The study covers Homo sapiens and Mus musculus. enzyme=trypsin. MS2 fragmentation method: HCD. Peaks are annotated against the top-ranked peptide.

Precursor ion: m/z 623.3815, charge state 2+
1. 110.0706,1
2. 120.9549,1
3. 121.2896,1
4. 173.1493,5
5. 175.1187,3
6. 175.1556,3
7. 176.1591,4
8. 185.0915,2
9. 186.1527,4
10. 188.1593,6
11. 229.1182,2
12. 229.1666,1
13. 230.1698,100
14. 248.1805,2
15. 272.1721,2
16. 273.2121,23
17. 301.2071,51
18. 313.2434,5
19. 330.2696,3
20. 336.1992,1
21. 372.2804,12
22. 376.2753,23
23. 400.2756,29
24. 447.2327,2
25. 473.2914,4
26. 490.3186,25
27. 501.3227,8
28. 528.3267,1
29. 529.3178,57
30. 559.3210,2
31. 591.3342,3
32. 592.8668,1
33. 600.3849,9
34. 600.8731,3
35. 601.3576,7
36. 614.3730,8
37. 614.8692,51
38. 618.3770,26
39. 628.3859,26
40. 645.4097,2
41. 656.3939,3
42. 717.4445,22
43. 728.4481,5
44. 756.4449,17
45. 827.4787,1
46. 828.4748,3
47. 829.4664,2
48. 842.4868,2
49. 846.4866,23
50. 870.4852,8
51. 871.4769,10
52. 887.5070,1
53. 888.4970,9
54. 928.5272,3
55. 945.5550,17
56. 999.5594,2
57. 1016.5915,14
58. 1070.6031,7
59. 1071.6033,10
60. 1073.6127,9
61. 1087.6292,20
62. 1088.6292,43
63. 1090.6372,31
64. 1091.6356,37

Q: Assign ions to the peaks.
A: y1 +K(tmt) = 376.2753 | y2 +N = 490.3186 | y3 +Q = 618.3770 | y4 +V = 717.4445 | y5 +E = 846.4866 | y6 +V = 945.5550 | b1 +(tmt)-A = 301.2071 | b2 +V = 400.2756 | b3 +E = 529.3178 | b4 +V = 628.3859 | b5 +Q = 756.4449 | b6 +N = 870.4852 | y5-18 = 828.4748 | y5-17 = 829.4664 | y6-17 = 928.5272 | a1 = 273.2121 | a2 = 372.2804 | a3 = 501.3227 | a5 = 728.4481 | a6 = 842.4868 | precursor-18^2+ = 614.3730 | precursor-17^2+ = 614.8692 | internal VE = 229.1182 | tag ion = 230.1698

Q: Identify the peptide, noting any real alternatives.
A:
1. (tmt)-AVEVQNK(tmt), 99%

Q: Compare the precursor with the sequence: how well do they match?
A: Theory gives m/z 623.3820; the error is then -0.8 ppm.